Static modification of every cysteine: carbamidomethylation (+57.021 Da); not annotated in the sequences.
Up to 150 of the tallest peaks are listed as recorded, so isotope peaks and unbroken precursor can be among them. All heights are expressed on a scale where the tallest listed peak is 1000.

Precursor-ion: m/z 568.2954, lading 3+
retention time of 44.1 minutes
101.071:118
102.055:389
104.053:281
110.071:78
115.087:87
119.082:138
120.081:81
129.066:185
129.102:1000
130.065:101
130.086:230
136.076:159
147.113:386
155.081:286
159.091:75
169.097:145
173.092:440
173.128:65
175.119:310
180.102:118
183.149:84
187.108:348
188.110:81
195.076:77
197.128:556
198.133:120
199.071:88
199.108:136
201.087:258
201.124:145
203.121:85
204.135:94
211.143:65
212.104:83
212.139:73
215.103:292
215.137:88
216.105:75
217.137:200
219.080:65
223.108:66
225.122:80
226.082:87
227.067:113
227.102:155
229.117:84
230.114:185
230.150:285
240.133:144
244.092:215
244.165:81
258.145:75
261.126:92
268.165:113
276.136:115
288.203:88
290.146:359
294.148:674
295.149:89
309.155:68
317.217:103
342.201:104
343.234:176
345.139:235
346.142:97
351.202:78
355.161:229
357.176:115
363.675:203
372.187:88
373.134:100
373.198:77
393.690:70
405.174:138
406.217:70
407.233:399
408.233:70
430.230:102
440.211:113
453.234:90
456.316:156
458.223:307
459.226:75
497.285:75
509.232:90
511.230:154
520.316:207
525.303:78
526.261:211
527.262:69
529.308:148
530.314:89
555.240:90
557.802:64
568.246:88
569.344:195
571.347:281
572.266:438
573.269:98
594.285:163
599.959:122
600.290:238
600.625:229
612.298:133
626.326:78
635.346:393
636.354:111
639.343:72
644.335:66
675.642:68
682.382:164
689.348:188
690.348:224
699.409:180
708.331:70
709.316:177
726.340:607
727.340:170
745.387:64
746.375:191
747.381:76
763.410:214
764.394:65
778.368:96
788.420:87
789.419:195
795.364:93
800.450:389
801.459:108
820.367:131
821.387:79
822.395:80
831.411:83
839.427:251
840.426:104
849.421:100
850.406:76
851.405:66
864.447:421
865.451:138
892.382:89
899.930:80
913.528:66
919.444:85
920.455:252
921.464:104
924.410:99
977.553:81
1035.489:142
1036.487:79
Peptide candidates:
  AEKENPGLTQDIIM(ox)K (confidence 99%)
PTMs: oxidation on M14; Calculated monoisotopic mass: 1701.8607 Da; Mass error: +2.1 ppm; From protein: Programmed cell death protein 10 (PDCD10, Q9BUL8); Location: 51-65; Taxon: Homo sapiens; Precursor neutral mass: 1701.864 Da; Order not fixed by the main ion series: A1-E2, K3-E4, P6-G7, T9-Q10
Peak identities: y1-H2O 129.102 | y2 294.148 | b7 726.340 | a2 173.092 | b5 572.266 | y7 864.447 | y3 407.233 | y5 635.346 | E immonium 102.055 | y7-CH4SO 800.450 | y1 147.113 | b4 458.223 | y2-CH4SO 230.150 | y5-CH4SO 571.347 | M immonium 104.053 | b2 201.087 | b8 839.427 | int. TQD 345.139 | y1-NH3 130.086 | b7-NH3(2+) 355.161 | b10-NH3(2+) 526.261 | y4 520.316 | b7(2+) 363.675 | y6-NH3 746.375 | b7-NH3 709.316 | y3-CH4SO 343.234 | b7 M+1 727.340 | y4-CH4SO 456.316 | y7 M+1 865.451 | int. PGLTQD 612.298 | Q immonium 101.071 | int. QDI 357.176 | y2-H2O 276.136 | int. PGL 268.165 | b4-H2O 440.211 | y5 M+1 636.354 | y7-CH4SO M+1 801.459 | b8 M+1 840.426 | int. DII 342.201 | a4 430.230 | b5 M+1 573.269 | int. TQD M+1 346.142 | b5-NH3 555.240 | y2 M+1 295.149 | int. KEN 372.187 | b8-NH3 822.395 | y6-H2O(2+) 373.198 | y6-NH3 M+1 747.381 | b4 M+1 459.226 | b7-H2O 708.331 | y3 M+1 408.233 | y6-H2O 745.387

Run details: Sample source (organism): Homo sapiens. Sample conditions: strain: VCaP; material: prostate cancer cell line. The digesting enzyme was trypsin. The fragmentation method was HCD, and the measurements were made on Q Exactive Plus.